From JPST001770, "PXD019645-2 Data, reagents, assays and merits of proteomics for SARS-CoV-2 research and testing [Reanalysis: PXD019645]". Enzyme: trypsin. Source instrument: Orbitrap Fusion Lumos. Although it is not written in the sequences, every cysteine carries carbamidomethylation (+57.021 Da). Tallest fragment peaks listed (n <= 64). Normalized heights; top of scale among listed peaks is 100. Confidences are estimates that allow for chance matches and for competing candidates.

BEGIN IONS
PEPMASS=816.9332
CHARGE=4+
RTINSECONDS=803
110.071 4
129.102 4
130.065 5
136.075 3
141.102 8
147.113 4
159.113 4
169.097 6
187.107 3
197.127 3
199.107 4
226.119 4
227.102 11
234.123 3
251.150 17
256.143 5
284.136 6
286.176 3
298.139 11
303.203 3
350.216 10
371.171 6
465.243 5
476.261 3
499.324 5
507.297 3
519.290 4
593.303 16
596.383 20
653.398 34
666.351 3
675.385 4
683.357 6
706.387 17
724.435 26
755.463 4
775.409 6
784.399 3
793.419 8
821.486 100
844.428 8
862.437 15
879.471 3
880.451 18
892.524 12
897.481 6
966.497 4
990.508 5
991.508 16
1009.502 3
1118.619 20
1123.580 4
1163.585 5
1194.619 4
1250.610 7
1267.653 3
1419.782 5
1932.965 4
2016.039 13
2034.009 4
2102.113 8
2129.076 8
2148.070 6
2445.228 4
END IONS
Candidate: LHVDQLSSPWSPVVYHSTLPEAPAGPPVGVK
P(correct): 99%
Competing matches: none close
Modifications: none
Chemical formula: C151H230N38O43
Calculated mass: 3263.6979 Da
Error: +1.8 ppm
Intensity explained: 74%
Observed mass: 3263.704 Da
Order not fixed by the main ion series: L1-H2, P9-W10, P12-H16, P20-E21, G25-P26, P27-V28, G29-V30
Marked peaks:
ion	m/z
H immonium	110.071
y1-H2O	129.102
Y immonium	136.075
int AP-CO	141.102
y1	147.113
int AP	169.097
int PV	197.127
int PE-CO	199.107
int PAG	226.119
int PE	227.102
b2	251.150
y3-NH3	286.176
int PEA	298.139
y3	303.203
b3	350.216
int SPW	371.171
b4	465.243
y5	499.324
int PAGPPV	519.290
b5	593.303
y7	653.398
b6	706.387
y8	724.435
b7-H2O	775.409
b7	793.419
y9	821.486
b8-H2O	862.437
b8	880.451
y10	892.524
y12	1118.619
b10	1163.585
b11	1250.610
y15	1419.782
b17	1932.965
b18	2034.009
y21	2102.113
b19-H2O	2129.076